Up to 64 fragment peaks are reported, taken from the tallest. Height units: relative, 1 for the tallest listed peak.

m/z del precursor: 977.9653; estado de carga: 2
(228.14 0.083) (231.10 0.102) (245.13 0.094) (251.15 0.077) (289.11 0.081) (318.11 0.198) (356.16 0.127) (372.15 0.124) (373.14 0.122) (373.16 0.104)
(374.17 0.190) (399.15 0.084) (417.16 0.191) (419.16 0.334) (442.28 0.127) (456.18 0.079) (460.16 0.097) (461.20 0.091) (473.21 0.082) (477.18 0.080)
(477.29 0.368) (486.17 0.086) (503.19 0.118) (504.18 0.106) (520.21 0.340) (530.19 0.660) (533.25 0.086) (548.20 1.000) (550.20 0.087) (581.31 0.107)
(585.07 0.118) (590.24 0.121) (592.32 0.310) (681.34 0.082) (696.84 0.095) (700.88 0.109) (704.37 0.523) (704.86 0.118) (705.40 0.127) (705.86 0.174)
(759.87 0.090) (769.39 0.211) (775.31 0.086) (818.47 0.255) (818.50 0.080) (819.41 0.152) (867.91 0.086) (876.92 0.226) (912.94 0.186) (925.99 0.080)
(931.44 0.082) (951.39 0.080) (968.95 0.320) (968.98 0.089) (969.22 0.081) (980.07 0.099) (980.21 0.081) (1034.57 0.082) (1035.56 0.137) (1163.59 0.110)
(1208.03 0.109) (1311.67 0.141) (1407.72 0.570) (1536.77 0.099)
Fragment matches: {"y4": 477.29, "y5 +D": 592.32, "y6 +L": 705.40, "y7 +L": 818.47, "y9 +SE": 1034.57, "y10 +E": 1163.59, "y12 +PF": 1407.72, "y12^2": 704.37, "y13 +E": 1536.77, "y14^2 +T": 819.41, "y15^2 +D": 876.92, "b3 +MAD": 318.11, "b4 +T": 419.16, "b5 +E": 548.20, "y13-H2O^2": 759.87, "y15-H2O^2": 867.91, "b5-H2O": 530.19, "a5": 520.21, "parent-H2O^2": 968.95, "TE internal": 231.10, "PF internal": 245.13, "EPF-H2O internal": 356.16, "EPF internal": 374.17, "ADTE internal": 417.16, "PFESE internal": 590.24}
Ranked matches: {"MADTEPFESELLDAMKK": "very high, 99%"}
Chemical formula: C84H135N19O30S2
Theoretical neutral mass: 1953.9064 Da
Precursor mass error: +4.9 ppm
Observed mass: 1953.916 Da

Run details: The sample was sourced from Adineta vaga. Experimental condition: material: whole animal soluble protein extract. Digestion protease: trypsin. Mass spectrometer: timsTOF Pro.